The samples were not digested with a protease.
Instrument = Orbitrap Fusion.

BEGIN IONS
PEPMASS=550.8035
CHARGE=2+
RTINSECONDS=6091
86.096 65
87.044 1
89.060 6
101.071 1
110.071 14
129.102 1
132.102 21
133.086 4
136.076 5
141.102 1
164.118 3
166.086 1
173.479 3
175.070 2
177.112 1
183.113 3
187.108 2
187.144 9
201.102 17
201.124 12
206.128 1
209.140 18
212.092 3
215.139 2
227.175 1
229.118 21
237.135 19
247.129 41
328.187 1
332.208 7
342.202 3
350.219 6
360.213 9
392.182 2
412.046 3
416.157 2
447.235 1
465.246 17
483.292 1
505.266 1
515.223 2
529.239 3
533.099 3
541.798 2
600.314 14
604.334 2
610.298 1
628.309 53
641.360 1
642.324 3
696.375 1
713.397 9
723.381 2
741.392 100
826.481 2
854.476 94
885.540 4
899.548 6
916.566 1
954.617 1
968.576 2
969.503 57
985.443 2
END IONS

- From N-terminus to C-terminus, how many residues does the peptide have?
  Peptide length = 9 residues.

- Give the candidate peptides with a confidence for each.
  - HVIDYILDL | 99%

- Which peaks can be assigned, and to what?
  86.096 imm(L/I), 110.071 imm(H), 132.102 y1+, 136.076 imm(Y), 209.140 a2+, 227.175 int. IL, 229.118 y2-H2O+, 237.135 b2+, 247.129 y2+, 328.187 int. VID, 332.208 b3-H2O+, 342.202 y3-H2O+, 350.219 b3+, 360.213 y3+, 392.182 int. IDY, 447.235 b4-H2O+, 465.246 b4+, 505.266 int. IDYI, 541.798 parent-H2O++, 600.314 a5+, 610.298 b5-H2O+, 628.309 b5+, 713.397 a6+, 723.381 b6-H2O+, 741.392 b6+, 826.481 a7+, 854.476 b7+, 969.503 b8+

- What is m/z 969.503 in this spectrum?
  m/z 969.503 is labelled b8+, which refers to the first 8 residues (HVIDYILD), charge 1+.